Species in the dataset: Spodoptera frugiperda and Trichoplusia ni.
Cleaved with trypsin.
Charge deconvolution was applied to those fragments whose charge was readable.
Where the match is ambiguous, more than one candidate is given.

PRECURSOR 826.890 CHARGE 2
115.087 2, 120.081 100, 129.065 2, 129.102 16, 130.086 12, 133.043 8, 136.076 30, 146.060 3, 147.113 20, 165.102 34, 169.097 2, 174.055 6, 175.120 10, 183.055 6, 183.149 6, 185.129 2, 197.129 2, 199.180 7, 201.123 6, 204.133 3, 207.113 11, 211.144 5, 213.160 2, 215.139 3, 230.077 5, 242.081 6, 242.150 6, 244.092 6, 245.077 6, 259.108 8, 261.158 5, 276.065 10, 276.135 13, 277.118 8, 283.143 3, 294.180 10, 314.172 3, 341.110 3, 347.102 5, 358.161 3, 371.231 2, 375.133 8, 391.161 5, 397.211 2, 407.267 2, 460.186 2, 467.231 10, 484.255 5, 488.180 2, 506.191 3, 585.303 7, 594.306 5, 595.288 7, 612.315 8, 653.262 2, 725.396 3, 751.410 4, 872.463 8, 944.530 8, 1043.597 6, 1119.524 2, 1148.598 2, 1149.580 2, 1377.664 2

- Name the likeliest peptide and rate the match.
  #1 FQDNFEFLQW(+3.99)FK [90%]

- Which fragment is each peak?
  immonium F 120.081
y1-18 129.102
y1-17 130.086
y1 147.113
internal DN 230.077
internal LQ 242.150
internal QD 244.092
b2-17 259.108
internal FL 261.158
b2 276.135
internal FE 277.118
y2 294.180
b3 391.161
y3-17 467.231
y3 484.255
b4-17 488.180
internal DNFE 506.191
y4-18 594.306
y4-17 595.288
y4 612.315
y5 725.396
y6 872.463

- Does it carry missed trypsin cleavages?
  None were missed.